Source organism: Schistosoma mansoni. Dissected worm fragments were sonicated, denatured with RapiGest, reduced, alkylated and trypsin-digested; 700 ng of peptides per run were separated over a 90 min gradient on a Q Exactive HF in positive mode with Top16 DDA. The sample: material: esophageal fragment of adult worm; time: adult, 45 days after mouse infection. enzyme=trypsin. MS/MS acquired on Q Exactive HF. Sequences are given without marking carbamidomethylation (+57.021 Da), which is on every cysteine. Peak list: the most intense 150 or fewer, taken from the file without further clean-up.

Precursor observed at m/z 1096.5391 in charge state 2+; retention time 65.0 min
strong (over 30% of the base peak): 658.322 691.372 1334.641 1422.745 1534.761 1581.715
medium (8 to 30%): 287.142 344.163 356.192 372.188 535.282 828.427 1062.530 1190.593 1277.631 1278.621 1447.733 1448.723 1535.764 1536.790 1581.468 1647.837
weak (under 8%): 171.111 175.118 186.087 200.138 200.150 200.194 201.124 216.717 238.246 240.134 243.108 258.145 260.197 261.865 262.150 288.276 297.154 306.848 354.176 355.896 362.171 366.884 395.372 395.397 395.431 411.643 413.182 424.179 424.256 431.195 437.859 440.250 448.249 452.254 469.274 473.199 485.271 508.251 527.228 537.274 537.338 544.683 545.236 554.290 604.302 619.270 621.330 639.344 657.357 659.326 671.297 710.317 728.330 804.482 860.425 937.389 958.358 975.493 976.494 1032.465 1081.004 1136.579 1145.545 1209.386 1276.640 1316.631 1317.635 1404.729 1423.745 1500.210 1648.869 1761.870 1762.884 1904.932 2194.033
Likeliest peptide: [+42.0106]-MLGSNLSIGSQSFHGVSSVSR, near certain
Calculated monoisotopic mass: 2191.0692 Da
Intensity explained: 59%
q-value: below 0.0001
Source protein: Pyruvate kinase (A0A3Q0KH21)
Location: 1-21
What each peak is: 1334.641 [y13] | 1534.761 [y15] | 691.372 [y7] | 658.322 [b6] | 1062.530 [y10] | 828.427 [y8] | 1447.733 [y14] | 344.163 [b3] | 535.282 [y5] | 1277.631 [y12] | 1190.593 [y11] | 1647.837 [y16] | 1535.764 [y15 13C] | 287.142 [b2] | 372.188 [internal LGSN] | 527.228 [b5-H2O] | 975.493 [y9] | 1316.631 [y13-H2O] | 1762.884 [y17 13C] | 175.118 [y1] | 1761.870 [y17] | 431.195 [b4] | 448.249 [y4] | 1317.635 [y13-H2O 13C] | 545.236 [b5] | 258.145 [internal LGS] | 413.182 [b4-H2O] | 171.111 [internal LG] | 262.150 [y2] | 240.134 [internal LGS-H2O] | 728.330 [b7-NH3] | 201.124 [internal LS] | 976.494 [y9 13C] | 659.326 [b6 13C]